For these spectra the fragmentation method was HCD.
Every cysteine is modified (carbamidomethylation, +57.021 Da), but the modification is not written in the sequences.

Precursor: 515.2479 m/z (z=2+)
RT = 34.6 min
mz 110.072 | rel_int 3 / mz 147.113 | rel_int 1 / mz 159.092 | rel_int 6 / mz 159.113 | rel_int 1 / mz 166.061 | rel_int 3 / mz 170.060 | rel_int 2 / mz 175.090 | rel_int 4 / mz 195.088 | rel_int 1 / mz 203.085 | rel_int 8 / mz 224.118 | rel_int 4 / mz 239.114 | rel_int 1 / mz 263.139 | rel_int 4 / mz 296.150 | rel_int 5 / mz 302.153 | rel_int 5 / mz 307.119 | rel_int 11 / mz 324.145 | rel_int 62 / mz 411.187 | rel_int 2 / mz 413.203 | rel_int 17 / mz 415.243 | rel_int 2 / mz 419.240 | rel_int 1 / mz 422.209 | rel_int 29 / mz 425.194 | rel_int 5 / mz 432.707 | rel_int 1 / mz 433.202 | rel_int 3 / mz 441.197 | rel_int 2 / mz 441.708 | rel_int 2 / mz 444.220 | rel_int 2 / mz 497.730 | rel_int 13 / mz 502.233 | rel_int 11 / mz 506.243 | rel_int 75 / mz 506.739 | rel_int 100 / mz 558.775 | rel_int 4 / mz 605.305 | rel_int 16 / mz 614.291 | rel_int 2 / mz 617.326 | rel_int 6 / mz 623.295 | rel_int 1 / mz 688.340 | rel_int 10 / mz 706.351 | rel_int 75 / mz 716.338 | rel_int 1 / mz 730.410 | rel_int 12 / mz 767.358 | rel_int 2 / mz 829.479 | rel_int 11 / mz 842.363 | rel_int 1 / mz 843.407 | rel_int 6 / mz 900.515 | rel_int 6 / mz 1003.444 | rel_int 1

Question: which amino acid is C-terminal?
F, phenylalanine.

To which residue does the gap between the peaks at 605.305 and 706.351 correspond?
The interval measures 101.046 and matches threonine (T), residue mass 101.048.

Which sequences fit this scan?
1. WHTGERPF (almost certain)

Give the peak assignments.
263.139 y2 | 419.240 y3 | 605.305 y5 | 706.351 y6 | 843.407 y7 | 422.209 y7(2+) | 324.145 b2 | 425.194 b3 | 767.358 b6 | 432.707 b7(2+) | 688.340 y6-H2O | 413.203 y7-H2O(2+) | 296.150 a2 | 506.243 precursor-H2O(2+) | 506.739 precursor-NH3(2+) | 239.114 int(HT) | 444.220 int(TGER) | 110.072 Imm-H | 159.092 Imm-W